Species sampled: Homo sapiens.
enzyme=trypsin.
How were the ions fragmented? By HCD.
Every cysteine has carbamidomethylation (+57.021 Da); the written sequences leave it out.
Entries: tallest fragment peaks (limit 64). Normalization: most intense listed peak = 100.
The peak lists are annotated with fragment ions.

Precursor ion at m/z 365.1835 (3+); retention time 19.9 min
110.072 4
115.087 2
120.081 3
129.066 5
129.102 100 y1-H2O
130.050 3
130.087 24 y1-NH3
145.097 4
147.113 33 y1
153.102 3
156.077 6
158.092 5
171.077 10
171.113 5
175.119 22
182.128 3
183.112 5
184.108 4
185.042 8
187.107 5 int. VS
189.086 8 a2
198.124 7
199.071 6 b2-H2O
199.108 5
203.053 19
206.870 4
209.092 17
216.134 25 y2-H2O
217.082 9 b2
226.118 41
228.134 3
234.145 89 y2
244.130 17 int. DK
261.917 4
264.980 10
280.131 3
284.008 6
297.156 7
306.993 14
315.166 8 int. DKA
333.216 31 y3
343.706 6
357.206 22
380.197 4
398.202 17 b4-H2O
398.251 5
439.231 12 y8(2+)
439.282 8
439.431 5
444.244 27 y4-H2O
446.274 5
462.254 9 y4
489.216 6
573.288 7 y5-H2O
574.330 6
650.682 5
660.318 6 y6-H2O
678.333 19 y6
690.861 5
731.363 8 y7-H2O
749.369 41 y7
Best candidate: TDKASEEVSK
Conf.: confident
Also possible: none
Modifications: none
Molecular formula: C44H76N12O20
Mass error: -1.1 ppm
Backbone bonds with an ion: 7 of 9
Species: Homo sapiens
Measured neutral mass: 1092.529 Da